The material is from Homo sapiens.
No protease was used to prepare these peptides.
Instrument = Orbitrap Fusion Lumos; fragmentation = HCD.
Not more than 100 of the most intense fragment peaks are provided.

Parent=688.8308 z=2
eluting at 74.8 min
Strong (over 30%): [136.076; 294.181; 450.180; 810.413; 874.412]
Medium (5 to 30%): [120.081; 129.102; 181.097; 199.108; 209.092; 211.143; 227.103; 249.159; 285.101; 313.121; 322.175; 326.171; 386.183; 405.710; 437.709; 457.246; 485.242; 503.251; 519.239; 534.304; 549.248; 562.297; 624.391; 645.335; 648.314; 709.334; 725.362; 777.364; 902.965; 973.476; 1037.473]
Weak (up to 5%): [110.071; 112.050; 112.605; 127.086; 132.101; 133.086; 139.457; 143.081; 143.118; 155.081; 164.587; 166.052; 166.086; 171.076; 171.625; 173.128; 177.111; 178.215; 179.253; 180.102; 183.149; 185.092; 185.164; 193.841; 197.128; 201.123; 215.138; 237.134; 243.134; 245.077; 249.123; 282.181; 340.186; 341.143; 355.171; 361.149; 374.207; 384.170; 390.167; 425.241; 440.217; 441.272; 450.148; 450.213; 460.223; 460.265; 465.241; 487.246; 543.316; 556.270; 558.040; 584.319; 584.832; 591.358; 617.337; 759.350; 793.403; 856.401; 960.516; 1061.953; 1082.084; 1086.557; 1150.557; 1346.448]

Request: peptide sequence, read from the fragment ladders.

At charge 2+, a precursor m/z of 688.8308 gives a neutral mass of 1375.647 Da.

y series from the C-terminal end, starting value H2O + H+ (19.018):
y1 166.086: +147.068 = F
y2 313.121: +147.035 = M(+15.99)
y3 450.180: +137.059 = H
y4 549.248: +99.068 = V
y5 648.314: +99.066 = V
y6 777.364: +129.050 = E
y7 874.412: +97.048 = P
y8 1037.473: +163.061 = Y
y9 1150.557: +113.084 = L/I
Mass difference, last y ion to MH+: 226.10 = a gap (could be E + P, in either order)

b series from the N-terminal end, starting value H+ (1.007):
b2 227.103: +226.096 = a gap (could be E + P, in either order)
b3 340.186: +113.083 = L/I
b4 503.251: +163.065 = Y

Sequence with mass gaps: [gap 226.096]LYPEVVHM(+15.99)F. L is written for L/I.

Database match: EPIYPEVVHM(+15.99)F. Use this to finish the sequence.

EP accounts for the 226.096 gap (calc. 226.095).
The whole peptide comes to 1375.648 Da, against 1375.647 measured.

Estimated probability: 0.99
Identified fragments: 166.086 -> y1 | 313.121 -> y2 | 450.180 -> y3 | 549.248 -> y4 | 648.314 -> y5 | 777.364 -> y6 | 874.412 -> y7 | 437.709 -> y7++ | 1037.473 -> y8 | 519.239 -> y8++ | 1150.557 -> y9 | 227.103 -> b2 | 340.186 -> b3 | 503.251 -> b4 | 249.123 -> y2-CH4SO | 386.183 -> y3-CH4SO | 584.319 -> y5-CH4SO | 759.350 -> y6-H2O | 810.413 -> y7-CH4SO | 856.401 -> y7-H2O | 405.710 -> y7-CH4SO++ | 973.476 -> y8-CH4SO | 1086.557 -> y9-CH4SO | 209.092 -> b2-H2O | 322.175 -> b3-H2O | 485.242 -> b4-H2O | 199.108 -> a2 | 183.149 -> internal-PI-CO | 211.143 -> internal-PI | 237.134 -> internal-VH | 285.101 -> internal-HM(+15.99) | 326.171 -> internal-PEV | 374.207 -> internal-PIY | 384.170 -> internal-VHM(+15.99) | 390.167 -> internal-YPE | 425.241 -> internal-PEVV | 465.241 -> internal-EVVH | 562.297 -> internal-PEVVH | 709.334 -> internal-PEVVHM(+15.99) | 110.071 -> imm(H) | 120.081 -> imm(F) | 136.076 -> imm(Y)